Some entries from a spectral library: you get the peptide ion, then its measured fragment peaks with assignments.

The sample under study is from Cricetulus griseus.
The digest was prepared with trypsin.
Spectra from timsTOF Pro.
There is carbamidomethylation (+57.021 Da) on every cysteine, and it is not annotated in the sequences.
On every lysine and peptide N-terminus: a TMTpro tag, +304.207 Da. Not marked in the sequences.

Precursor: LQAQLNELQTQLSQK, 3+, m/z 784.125
[119.083,6%]
[155.086,5%]
[159.096,6%]
[169.074,5%]
[184.106,5%]
[200.106,11%]
[201.138,7%]
[230.148,6%]
[244.097,3%]
[251.250,72%]
[255.250,73%]
[257.256,100%]
[259.264,83%]
[261.268,82%]
[265.284,85%]
[271.140,5%]
[279.134,4%]
[281.135,5%]
[317.716,3%]
[341.156,6%]
[343.205,4%]
[357.178,4%] "int(LNE)"
[365.193,7%]
[369.150,6%]
[389.148,3%]
[393.253,9%]
[418.299,5%] "b1"
[423.202,7%]
[451.320,19%] "y1"
[485.232,4%] "int(QLNE)"
[546.358,24%] "b2"
[561.367,5%] "y2-H2O"
[564.332,3%]
[579.378,18%] "y2"
[617.389,21%] "b3"
[649.383,5%] "y3-NH3"
[666.408,64%] "y3"
[677.417,5%]
[717.451,5%]
[745.451,56%] "b4"
[762.473,4%] "y4-NH3"
[779.493,34%] "y4"
[830.551,6%]
[858.533,45%] "b5"
[890.518,5%] "y5-NH3"
[907.553,14%] "y5"
[927.559,5%]
[944.582,4%] "a6"
[972.580,17%] "b6"
[1008.599,23%] "y6"
[1073.626,3%] "a7"
[1084.580,6%]
[1101.621,77%] "b7"
[1106.693,3%]
[1119.640,3%] "y7-NH3"
[1136.663,5%] "y7"
[1168.694,5%]
[1197.668,10%] "b8-NH3"
[1214.715,12%] "b8"
[1425.792,9%] "b10-H2O"
[1443.814,13%] "b10"
[1554.958,4%]
[1570.834,4%]
[1684.953,8%] "b12"
Confidence in the match: high